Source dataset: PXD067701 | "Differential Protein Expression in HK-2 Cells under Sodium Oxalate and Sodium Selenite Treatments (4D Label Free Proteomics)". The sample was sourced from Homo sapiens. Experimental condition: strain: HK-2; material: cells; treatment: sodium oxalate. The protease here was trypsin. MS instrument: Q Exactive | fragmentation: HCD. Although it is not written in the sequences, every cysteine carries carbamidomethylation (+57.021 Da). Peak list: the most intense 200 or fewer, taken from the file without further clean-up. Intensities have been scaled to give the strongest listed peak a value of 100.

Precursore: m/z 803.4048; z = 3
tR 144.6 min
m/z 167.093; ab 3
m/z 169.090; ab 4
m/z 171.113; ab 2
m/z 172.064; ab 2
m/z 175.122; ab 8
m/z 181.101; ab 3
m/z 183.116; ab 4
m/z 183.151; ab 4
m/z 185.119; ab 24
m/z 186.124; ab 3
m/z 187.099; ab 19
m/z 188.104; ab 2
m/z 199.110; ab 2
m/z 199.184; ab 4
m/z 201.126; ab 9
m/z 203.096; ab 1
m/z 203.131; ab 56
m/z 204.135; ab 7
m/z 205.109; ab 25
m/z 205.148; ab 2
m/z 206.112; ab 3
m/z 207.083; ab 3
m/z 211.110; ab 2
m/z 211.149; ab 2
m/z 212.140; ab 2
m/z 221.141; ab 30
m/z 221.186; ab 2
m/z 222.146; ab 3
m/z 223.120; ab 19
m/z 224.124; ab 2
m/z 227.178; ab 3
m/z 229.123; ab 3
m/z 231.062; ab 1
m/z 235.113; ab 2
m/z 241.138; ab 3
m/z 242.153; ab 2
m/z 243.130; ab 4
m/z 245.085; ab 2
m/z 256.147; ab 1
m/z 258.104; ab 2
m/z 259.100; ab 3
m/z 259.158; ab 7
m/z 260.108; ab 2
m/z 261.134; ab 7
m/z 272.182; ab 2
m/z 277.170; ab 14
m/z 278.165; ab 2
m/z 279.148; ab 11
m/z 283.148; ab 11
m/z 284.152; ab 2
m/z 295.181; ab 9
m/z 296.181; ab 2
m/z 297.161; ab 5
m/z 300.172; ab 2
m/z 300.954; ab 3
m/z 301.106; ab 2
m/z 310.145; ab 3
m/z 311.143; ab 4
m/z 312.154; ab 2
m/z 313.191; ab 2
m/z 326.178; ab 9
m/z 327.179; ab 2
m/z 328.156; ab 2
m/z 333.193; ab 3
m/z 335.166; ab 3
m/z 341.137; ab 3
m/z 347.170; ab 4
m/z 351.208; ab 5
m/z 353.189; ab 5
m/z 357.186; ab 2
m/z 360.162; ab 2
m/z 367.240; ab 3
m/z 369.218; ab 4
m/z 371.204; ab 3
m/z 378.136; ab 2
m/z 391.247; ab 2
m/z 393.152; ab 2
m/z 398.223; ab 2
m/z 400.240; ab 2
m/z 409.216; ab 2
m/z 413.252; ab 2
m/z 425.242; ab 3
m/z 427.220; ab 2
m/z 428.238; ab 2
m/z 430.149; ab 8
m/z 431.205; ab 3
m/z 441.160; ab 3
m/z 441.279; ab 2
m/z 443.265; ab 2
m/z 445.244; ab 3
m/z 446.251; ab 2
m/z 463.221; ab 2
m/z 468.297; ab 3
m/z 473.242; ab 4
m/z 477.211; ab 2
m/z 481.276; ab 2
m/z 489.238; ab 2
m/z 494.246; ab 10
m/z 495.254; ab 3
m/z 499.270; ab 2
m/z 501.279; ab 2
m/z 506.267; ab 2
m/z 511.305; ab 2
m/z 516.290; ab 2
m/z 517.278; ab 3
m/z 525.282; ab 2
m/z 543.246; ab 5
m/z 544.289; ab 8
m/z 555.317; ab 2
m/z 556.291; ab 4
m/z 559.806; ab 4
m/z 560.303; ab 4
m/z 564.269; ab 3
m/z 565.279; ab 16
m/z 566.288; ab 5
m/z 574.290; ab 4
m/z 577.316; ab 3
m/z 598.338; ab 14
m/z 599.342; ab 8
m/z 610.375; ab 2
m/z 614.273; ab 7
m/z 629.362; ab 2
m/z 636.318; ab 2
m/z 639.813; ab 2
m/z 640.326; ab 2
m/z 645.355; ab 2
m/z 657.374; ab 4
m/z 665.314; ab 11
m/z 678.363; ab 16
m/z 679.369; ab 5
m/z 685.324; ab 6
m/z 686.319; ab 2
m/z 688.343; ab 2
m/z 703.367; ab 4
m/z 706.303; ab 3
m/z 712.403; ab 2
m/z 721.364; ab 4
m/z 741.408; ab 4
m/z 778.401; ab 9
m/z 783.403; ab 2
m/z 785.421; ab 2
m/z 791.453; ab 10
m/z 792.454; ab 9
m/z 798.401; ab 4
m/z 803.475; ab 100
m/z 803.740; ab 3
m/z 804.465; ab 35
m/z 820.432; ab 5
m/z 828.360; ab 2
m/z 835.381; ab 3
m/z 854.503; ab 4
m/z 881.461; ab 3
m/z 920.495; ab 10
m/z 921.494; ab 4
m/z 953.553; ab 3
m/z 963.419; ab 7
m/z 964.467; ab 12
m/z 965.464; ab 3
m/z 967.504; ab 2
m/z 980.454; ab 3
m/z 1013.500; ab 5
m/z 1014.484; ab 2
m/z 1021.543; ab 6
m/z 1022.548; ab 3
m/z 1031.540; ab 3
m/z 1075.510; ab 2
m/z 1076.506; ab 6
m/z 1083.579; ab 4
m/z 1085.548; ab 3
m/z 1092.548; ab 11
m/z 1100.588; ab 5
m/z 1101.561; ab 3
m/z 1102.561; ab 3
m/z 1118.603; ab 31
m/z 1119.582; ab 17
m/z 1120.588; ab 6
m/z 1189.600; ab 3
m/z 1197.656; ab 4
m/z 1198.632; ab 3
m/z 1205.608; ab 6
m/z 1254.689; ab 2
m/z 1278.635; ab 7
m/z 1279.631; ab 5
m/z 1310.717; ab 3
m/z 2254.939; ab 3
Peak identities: 175.122 is y1, 347.170 is y3, 494.246 is y4, 565.279 is y5, 678.363 is y6, 791.453 is y7, 920.495 is y8, 1021.543 is y9, 1118.603 is y10, 559.806 is y10++, 1278.635 is y11, 639.813 is y11++, 311.143 is b2, 636.318 is b5, 477.211 is y4-NH3, 1100.588 is y10-H2O, 1101.561 is y10-NH3, 1013.500 is b8-H2O, 283.148 is a2, 284.152 is a2 isotope, 495.254 is y4 isotope, 560.303 is y10++ isotope, 679.369 is y6 isotope, 792.454 is y7 isotope, 921.494 is y8 isotope, 1022.548 is y9 isotope, 1102.561 is y10-NH3 isotope, 1279.631 is y11 isotope
ID: FYPLDFTFVCPTEIIAFGDR
Estimated probability: 99%
Modifications: only the fixed ones
Elemental formula: C115H162N24O31S
Calculated mass: 2407.1559 Da
Error: +15.2 ppm
Matched intensity: 18%
Source protein: Peroxiredoxin-4 (PRDX4, Q13162)
Organism: Homo sapiens
Measured neutral mass: 2407.193 Da